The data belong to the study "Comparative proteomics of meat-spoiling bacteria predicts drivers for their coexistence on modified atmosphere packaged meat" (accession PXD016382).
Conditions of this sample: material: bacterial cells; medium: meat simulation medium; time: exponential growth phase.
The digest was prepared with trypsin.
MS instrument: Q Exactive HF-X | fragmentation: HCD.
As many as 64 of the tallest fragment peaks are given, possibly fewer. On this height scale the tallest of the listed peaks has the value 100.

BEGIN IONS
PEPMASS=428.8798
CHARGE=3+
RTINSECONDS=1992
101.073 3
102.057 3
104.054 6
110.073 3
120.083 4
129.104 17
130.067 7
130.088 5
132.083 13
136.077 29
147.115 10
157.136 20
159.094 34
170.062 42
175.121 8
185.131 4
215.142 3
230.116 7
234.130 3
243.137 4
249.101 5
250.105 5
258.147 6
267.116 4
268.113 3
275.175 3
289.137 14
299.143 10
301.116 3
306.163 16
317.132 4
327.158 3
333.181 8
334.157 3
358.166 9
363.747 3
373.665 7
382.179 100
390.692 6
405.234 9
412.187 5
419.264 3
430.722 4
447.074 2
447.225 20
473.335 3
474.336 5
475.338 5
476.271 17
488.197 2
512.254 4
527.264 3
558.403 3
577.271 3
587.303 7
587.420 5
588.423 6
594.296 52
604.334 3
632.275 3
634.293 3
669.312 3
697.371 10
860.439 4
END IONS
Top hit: MKEEYQAVMR, 99%
Modified residues: none | Elemental formula: C54H89N15O17S2 | Theoretical neutral mass: 1283.6002 Da | Error: +13.5 ppm | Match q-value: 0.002
Peak annotations:
101.073  immonium Q
102.057  immonium E
104.054  immonium M
136.077  immonium Y
175.121  y1+
289.137  y2-NH3+
306.163  y2+
405.234  y3+
476.271  y4+
587.303  y5-NH3+
604.334  y5+